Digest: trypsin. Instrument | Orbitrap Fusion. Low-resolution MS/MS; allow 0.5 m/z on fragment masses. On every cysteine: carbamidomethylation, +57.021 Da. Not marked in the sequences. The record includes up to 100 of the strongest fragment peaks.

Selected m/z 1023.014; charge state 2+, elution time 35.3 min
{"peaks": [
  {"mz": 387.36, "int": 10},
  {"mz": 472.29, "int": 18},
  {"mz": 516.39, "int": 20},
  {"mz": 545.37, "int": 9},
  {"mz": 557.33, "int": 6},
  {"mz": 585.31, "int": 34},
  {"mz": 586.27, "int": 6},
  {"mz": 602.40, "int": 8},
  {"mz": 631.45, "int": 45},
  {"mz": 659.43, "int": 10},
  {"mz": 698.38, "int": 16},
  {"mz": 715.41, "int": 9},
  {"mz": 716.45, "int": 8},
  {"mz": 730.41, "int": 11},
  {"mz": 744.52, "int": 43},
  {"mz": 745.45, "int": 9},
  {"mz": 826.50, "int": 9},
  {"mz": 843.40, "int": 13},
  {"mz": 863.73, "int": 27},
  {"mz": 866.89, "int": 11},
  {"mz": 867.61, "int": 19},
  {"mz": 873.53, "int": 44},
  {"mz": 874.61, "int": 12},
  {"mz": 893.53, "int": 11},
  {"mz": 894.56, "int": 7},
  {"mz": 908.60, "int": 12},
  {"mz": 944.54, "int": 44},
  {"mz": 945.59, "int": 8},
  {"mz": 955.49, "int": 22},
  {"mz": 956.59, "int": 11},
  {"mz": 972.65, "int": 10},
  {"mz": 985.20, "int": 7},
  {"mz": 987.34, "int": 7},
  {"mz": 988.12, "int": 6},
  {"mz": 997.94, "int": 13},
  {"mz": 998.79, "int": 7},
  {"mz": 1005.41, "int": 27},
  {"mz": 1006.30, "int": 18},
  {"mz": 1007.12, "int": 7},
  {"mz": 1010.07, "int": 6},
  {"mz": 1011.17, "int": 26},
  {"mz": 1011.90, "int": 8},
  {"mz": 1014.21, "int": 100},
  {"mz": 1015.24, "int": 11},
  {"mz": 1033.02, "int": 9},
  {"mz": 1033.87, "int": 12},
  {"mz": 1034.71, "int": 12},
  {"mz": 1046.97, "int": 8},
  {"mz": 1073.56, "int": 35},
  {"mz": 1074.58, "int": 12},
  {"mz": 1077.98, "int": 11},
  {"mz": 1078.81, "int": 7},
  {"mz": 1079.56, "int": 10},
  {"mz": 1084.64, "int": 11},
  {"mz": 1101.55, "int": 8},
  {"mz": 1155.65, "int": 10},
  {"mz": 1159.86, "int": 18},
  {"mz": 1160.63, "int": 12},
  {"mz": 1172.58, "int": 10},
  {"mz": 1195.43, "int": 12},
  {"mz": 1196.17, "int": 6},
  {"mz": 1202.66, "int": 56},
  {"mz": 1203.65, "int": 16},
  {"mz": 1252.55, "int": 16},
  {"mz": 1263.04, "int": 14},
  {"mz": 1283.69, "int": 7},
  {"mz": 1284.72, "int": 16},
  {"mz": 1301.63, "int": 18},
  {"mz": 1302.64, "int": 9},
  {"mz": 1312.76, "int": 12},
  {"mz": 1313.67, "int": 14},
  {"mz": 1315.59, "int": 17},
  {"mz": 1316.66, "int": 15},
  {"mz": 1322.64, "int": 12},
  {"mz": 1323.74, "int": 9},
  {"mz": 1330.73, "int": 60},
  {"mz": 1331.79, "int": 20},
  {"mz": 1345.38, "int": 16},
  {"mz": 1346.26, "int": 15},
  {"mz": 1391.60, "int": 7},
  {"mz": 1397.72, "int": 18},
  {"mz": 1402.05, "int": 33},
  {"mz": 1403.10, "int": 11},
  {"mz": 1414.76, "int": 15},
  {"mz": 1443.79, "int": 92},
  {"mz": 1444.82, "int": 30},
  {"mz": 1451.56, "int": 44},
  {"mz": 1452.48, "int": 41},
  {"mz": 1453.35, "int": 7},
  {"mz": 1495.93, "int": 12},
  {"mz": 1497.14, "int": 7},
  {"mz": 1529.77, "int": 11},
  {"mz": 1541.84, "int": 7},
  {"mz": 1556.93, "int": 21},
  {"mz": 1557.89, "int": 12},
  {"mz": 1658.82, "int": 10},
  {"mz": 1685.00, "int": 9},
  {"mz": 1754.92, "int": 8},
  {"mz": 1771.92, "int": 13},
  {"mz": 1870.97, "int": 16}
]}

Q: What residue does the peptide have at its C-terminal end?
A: R, that is, arginine.

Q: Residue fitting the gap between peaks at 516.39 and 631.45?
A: A residue mass of 115.03, that of aspartate (D), matches the observed gap of 115.06.

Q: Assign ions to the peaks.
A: 387.36 y3; 516.39 y4; 631.45 y5; 744.52 y6; 873.53 y7; 944.54 y8; 1073.56 y9; 1202.66 y10; 1330.73 y11; 1443.79 y12; 1556.93 y13; 1685.00 y14; 908.60 y15^2; 602.40 b5; 715.41 b6; 972.65 b8; 1101.55 b9; 1172.58 b10; 1301.63 b11; 1414.76 b12; 1529.77 b13; 1658.82 b14; 1771.92 b15; 1870.97 b16; 1313.67 y11-NH3; 472.29 b4-NH3; 585.31 b5-NH3; 698.38 b6-NH3; 826.50 b7-NH3; 955.49 b8-NH3; 1084.64 b9-NH3; 1155.65 b10-NH3; 1283.69 b11-H2O; 1284.72 b11-NH3; 1397.72 b12-NH3; 1754.92 b15-NH3; 843.40 b7 or y14^2; 1014.21 precursor-H2O^2; 586.27 b5-NH3 iso1; 745.45 y6 iso1; 874.61 y7 iso1; 945.59 y8 iso1; 956.59 b8-NH3 iso1; 1074.58 y9 iso1; 1203.65 y10 iso1; 1302.64 b11 iso1; 1331.79 y11 iso1; 1444.82 y12 iso1; 1557.89 y13 iso1

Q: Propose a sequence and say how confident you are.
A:
- QTMQILQEEAELDEIVR | 99%

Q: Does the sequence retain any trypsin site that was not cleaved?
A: The peptide contains none.

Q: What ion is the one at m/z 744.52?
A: Peak m/z 744.52 -> y6: the last 6 residues (LDEIVR), charge 1+.

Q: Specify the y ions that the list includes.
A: y3, y4, y5, y6, y7, y8, y9, y10, y11, y12, y13, y14 and y15.

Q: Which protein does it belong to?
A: V-type ATP synthase alpha chain (ntpA, A0A6N3H0K0), residues 469 to 485; it is shared, with other genes numbering 1.